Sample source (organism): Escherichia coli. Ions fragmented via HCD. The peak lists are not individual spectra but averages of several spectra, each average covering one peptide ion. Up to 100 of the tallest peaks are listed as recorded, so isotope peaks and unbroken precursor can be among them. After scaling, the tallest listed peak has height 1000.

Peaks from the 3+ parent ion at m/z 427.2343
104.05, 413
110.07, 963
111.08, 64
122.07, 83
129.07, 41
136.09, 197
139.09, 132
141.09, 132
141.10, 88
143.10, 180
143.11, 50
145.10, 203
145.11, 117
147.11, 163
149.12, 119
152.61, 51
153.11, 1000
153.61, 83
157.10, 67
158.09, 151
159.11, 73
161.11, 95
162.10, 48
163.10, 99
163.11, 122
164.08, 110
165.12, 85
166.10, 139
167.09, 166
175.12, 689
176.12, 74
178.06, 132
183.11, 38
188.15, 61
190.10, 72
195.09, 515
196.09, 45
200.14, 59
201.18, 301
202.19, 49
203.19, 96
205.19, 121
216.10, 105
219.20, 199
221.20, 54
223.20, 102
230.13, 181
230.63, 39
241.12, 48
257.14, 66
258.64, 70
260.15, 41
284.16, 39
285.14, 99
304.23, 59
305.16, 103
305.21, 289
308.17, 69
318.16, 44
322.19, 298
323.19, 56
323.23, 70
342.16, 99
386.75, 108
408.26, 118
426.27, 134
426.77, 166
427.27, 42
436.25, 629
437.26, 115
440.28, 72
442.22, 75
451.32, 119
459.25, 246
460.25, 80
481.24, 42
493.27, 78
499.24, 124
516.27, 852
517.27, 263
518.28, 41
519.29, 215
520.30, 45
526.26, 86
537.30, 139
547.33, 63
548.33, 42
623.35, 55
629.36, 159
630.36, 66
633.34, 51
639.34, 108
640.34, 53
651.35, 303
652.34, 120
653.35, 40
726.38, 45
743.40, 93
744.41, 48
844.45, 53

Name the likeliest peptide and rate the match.
[+304.2054]-MTNIGHFR, almost certain

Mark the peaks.
104.05 [M immonium], 110.07 [H immonium], 111.08 [H immonium isotope], 158.09 [y1-NH3], 167.09 [int(GH-CO)], 175.12 [y1], 176.12 [y1 isotope], 195.09 [int(GH)], 196.09 [int(GH) isotope], 216.10 [int(TN)], 230.13 [y3++], 230.63 [y3++ isotope], 257.14 [int(HF-CO)], 258.64 [y4++], 285.14 [int(HF)], 305.16 [y2-NH3], 305.21 [intact tag], 308.17 [int(IGH)], 322.19 [y2], 323.19 [y2 isotope], 342.16 [int(GHF)], 408.26 [a1], 436.25 [b1], 437.26 [b1 isotope], 442.22 [y3-NH3], 459.25 [y3], 460.25 [y3 isotope], 499.24 [y4-NH3], 516.27 [y4], 517.27 [y4 isotope], 518.28 [y4 2nd isotope], 519.29 [b2-H2O], 520.30 [b2-H2O isotope], 537.30 [b2], 623.35 [a3], 629.36 [y5], 630.36 [y5 isotope], 633.34 [b3-H2O], 640.34 [p++], 651.35 [b3], 652.34 [b3 isotope], 653.35 [b3 2nd isotope], 726.38 [y6-NH3], 743.40 [y6], 744.41 [y6 isotope], 844.45 [y7]

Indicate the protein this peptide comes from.
Aconitate hydratase B (acnB, P36683), residues 711 to 718.

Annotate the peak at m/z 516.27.
The ion at m/z 516.27 is y4, corresponding to the last 4 residues (GHFR), charge 1+.

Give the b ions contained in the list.
b1, b2 and b3.

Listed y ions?
y1, y2, y3, y4, y5, y6 and y7.